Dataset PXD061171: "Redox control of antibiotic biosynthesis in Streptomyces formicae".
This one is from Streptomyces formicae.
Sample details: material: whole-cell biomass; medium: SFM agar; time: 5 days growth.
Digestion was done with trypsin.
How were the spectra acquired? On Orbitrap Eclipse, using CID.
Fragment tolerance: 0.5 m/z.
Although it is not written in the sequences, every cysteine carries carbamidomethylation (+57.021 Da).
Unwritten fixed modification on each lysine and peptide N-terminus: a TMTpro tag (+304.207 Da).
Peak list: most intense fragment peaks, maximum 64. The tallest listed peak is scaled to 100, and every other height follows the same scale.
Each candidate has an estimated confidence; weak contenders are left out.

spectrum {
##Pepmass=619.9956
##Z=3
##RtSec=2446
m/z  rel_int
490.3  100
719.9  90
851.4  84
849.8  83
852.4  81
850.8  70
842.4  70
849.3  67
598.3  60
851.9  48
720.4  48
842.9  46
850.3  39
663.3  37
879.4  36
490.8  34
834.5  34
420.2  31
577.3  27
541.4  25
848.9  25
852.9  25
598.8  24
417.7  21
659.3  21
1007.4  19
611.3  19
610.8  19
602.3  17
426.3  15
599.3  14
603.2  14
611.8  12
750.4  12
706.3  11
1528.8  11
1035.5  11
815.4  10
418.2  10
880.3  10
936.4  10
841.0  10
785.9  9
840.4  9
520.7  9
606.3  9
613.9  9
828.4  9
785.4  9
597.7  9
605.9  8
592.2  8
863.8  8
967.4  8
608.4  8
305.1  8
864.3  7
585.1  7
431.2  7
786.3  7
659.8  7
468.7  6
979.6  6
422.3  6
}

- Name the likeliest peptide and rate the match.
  {"DGGESEGAPGRPVGIR": "99%"}

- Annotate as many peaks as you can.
  490.3 = y10++; 719.9 = y15++; 851.4 = y8 or a6; 842.4 = b15++; 598.3 = y12++; 663.3 = b4 or y13++; 879.4 = b6; 420.2 = b1; 541.4 = y5; 659.3 = b11++; 1007.4 = b8; 426.3 = y8++ or y4-H2O; 750.4 = b5; 880.3 = b6 13C; 936.4 = b7; 785.9 = b14++; 468.7 = b7++; 979.6 = y10

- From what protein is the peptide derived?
  Alpha-glucosidase (KY5_1123, A0A291Q332), residues 767 to 782.

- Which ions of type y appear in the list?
  y5, y10, y12 and y15.

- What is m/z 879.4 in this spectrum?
  At m/z 879.4 the ion is b6, which denotes the first 6 residues (DGGESE), charge 1+.

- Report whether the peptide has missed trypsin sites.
  Missed sites: 0.